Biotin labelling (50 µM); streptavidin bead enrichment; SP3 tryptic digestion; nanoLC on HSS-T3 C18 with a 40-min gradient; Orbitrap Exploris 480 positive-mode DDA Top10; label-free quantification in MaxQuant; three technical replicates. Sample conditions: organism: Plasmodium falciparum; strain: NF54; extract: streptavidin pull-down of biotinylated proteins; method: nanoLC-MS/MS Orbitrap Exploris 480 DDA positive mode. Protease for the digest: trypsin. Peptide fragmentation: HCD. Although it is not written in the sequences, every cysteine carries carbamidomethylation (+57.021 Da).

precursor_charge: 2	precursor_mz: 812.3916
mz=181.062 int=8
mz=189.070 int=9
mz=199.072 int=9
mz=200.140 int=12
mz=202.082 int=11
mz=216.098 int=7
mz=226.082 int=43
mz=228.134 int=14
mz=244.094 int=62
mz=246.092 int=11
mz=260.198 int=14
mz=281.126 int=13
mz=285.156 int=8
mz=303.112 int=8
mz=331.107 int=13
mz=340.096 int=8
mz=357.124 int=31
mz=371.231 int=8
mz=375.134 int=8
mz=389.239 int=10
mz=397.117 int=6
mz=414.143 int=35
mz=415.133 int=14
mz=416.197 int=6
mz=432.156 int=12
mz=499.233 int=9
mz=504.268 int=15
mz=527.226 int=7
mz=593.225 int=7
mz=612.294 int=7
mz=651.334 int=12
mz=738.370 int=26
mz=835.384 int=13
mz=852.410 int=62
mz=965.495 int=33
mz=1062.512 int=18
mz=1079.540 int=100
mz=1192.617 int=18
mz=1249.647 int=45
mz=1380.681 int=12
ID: ENMGININSFDELK
Estimated confidence: firm
Modifications: none; Formula: C69H110N18O25S; Monoisotopic mass: 1622.7610 Da; Intensity explained: 89%; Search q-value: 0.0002; Observed mass: 1622.769 Da
What each peak is:
mz=181.062 int=8 = ?
mz=189.070 int=9 = internal MG
mz=199.072 int=9 = ?
mz=200.140 int=12 = internal IN-28
mz=202.082 int=11 = internal NS
mz=216.098 int=7 = a_2
mz=226.082 int=43 = b_2-18
mz=228.134 int=14 = internal IN
mz=244.094 int=62 = b_2
mz=246.092 int=11 = internal NM
mz=260.198 int=14 = y_2
mz=281.126 int=13 = ?
mz=285.156 int=8 = internal GIN
mz=303.112 int=8 = internal NMG
mz=331.107 int=13 = ?
mz=340.096 int=8 = ?
mz=357.124 int=31 = b_3-18
mz=371.231 int=8 = y_3-18
mz=375.134 int=8 = b_3
mz=389.239 int=10 = y_3
mz=397.117 int=6 = ?
mz=414.143 int=35 = b_4-18
mz=415.133 int=14 = b_4-17
mz=416.197 int=6 = internal NMGI
mz=432.156 int=12 = b_4
mz=499.233 int=9 = ?
mz=504.268 int=15 = y_4
mz=527.226 int=7 = b_5-18
mz=593.225 int=7 = ?
mz=612.294 int=7 = ?
mz=651.334 int=12 = y_5
mz=738.370 int=26 = y_6
mz=835.384 int=13 = y_7-17
mz=852.410 int=62 = y_7
mz=965.495 int=33 = y_8
mz=1062.512 int=18 = y_9-17
mz=1079.540 int=100 = y_9
mz=1192.617 int=18 = y_10
mz=1249.647 int=45 = y_11
mz=1380.681 int=12 = y_12